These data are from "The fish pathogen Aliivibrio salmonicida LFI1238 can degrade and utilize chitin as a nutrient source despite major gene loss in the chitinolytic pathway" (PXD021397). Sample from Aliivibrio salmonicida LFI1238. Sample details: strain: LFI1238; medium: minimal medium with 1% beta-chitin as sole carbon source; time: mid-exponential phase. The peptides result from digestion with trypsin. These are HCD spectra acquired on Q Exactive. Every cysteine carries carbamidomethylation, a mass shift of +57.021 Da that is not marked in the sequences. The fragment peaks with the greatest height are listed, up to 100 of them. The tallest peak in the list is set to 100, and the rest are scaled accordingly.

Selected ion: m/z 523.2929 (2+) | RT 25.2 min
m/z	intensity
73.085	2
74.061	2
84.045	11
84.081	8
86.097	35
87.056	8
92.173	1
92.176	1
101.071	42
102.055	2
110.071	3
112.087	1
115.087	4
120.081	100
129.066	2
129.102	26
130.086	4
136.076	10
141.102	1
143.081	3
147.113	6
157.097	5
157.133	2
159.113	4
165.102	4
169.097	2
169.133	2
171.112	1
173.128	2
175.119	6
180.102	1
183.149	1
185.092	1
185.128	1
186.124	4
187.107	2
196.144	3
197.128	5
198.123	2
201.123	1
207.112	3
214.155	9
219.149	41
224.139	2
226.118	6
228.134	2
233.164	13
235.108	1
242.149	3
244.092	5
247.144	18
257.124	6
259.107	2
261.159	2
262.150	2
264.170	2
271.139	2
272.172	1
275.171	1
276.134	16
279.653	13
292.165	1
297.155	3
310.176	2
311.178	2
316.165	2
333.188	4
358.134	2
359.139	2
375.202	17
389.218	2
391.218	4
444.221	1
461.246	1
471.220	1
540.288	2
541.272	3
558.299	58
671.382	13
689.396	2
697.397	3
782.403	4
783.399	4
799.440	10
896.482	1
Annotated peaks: 175.119 (y1); 262.150 (y2); 333.188 (y3); 461.246 (y4); 558.299 (y5); 279.653 (y5++); 671.382 (y6); 799.440 (y7); 247.144 (b2); 375.202 (b3); 316.165 (y3-NH3); 444.221 (y4-NH3); 540.288 (y5-H2O); 541.272 (y5-NH3); 271.139 (y5-NH3++); 391.218 (y7-H2O++); 219.149 (a2); 198.123 (internal PQ-CO); 214.155 (internal QL-CO); 226.118 (internal PQ); 242.149 (internal QL); 276.134 (internal FQ); 297.155 (internal PQA); 389.218 (internal FQL); 84.045 (immonium Q-NH3); 86.097 (immonium L/I); 101.071 (immonium Q); 112.087 (immonium R-NH3); 120.081 (immonium F)
Matches: {"VFQLPQASR": "99%"}
Modified residues: none
Formula: C47H76N14O13
Mass error: -0.4 ppm
Backbone bonds with an ion: 7 of 8
Order not fixed by the main ion series: V1-F2